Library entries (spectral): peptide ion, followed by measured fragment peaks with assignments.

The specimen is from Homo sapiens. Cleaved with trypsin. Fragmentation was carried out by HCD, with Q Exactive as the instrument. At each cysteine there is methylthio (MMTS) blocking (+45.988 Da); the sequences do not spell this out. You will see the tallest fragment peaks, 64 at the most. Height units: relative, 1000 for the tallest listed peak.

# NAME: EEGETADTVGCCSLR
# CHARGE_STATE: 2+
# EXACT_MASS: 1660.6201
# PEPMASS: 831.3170
Mass,Intensity,label
120.081,275,
129.052,172,
129.102,77,
130.050,51,
149.045,54,
167.055,233,
173.092,50,
175.119,189,y1
185.092,50,
187.071,481,
190.053,424,
195.076,54,
199.107,52,
204.134,72,
213.086,248,
221.083,58,
225.043,173,
227.103,68,
231.098,358,a2
239.094,527,
241.081,378,b2-18
252.097,85,
259.092,93,b2
270.107,225,
285.009,160,
288.118,183,a3
298.102,160,b3-18
298.137,52,
299.061,896,
303.019,72,
324.120,57,
342.126,162,
344.976,86,
355.069,1000,
356.144,84,
359.029,401,
373.080,351,
381.138,54,
399.147,67,
402.130,97,
415.035,194,
439.182,171,
457.193,62,
492.170,59,
510.183,98,
524.233,75,y4
528.191,63,b5-18
613.230,65,
650.273,71,
659.233,58,
673.223,83,y5
730.251,830,y6
732.245,64,
752.350,175,
829.326,318,y7
930.365,532,y8
982.444,74,
1045.382,547,y9
1046.398,237,
1116.424,514,y10
1193.542,180,
1194.542,217,
1217.488,499,y11
1403.540,207,y13
$$$$
Estimated confidence: 0.99

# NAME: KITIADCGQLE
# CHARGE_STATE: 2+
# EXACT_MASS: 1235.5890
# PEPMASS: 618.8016
Mass,Intensity,label
86.061,77,
86.097,1000,imm L/I
101.071,137,imm Q
102.055,121,imm E
120.081,39,
122.009,88,
127.086,54,
129.066,32,
129.102,202,
130.050,119,y1-18
141.066,31,
143.081,15,
143.118,48,
147.113,15,
148.060,459,y1
155.081,47,
155.118,17,
159.077,42,internal AD-28
169.134,50,
171.076,74,
185.128,41,internal IA
186.087,80,internal GQ
187.072,63,internal AD
187.108,55,
187.144,121,internal IT-28
197.129,65,internal IT-18
197.165,40,
207.025,30,internal CG
214.191,38,a2
215.139,76,internal IT
217.134,46,
242.113,15,
242.187,18,b2
254.149,50,
261.144,306,y2
265.031,31,internal DC
266.113,45,
300.154,31,internal IAD
310.212,18,
325.223,26,b3-18
335.083,70,internal CGQ
337.186,34,
343.233,48,b3
388.218,28,
403.146,17,
428.323,43,a4
448.166,15,internal CGQL
450.107,27,internal DCGQ
456.315,69,b4
499.352,21,
521.146,53,
527.355,72,b5
622.300,15,
642.381,143,b6
734.338,15,
735.286,34,
756.353,16,
791.379,56,b7
830.381,16,b8-18
848.392,51,b8
865.423,102,
948.455,15,
958.437,32,
976.457,137,b9
$$$$
Estimated confidence: 0.99